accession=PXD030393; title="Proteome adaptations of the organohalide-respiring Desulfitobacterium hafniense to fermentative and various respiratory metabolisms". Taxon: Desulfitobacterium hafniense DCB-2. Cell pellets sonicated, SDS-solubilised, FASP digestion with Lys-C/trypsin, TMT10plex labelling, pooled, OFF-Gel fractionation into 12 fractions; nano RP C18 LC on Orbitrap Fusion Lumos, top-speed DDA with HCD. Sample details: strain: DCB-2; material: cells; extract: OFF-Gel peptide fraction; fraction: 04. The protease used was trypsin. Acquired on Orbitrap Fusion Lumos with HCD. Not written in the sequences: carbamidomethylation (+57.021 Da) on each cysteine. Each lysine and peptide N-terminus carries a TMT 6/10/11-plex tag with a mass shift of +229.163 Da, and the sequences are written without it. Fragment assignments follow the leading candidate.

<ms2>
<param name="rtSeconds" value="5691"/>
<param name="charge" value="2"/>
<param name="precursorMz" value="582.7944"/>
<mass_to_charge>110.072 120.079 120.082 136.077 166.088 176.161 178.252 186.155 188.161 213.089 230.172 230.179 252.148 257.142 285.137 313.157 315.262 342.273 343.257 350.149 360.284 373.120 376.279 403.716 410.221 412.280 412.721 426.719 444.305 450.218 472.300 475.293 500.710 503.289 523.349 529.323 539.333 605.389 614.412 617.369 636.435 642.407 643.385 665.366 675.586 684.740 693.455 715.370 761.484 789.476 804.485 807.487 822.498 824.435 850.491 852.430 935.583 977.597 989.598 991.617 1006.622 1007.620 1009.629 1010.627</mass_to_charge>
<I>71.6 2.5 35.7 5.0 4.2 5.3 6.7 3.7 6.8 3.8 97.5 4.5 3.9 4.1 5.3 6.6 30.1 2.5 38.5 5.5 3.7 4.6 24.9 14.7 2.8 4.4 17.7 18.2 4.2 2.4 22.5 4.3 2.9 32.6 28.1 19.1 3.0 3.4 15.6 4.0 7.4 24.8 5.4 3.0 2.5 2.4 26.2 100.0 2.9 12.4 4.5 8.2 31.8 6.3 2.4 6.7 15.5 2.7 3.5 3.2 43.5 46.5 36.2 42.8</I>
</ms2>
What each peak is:
* 166.088 = y1
* 313.157 = y2
* 450.218 = y3
* 343.257 = b1
* 503.289 = b2
* 715.370 = b4
* 852.430 = b5
* 426.719 = b5^2
* 315.262 = a1
* 475.293 = a2
* 824.435 = a5
* 350.149 = internal PDH
* 373.120 = internal CPD
* 110.072 = immonium H
* 120.082 = immonium F
* 230.172 = whole tag
Rank 1: ICPDHFF
P(correct): 90%
Molecular formula: C52[13C]4H78N11[15N]O13S
Precursor error: +9.1 ppm
From protein: Cobalamin synthesis protein P47K (Dhaf_4262, B8FUJ7)
Neutral mass: 1163.574 Da
Residues the ladder does not order: P3-D4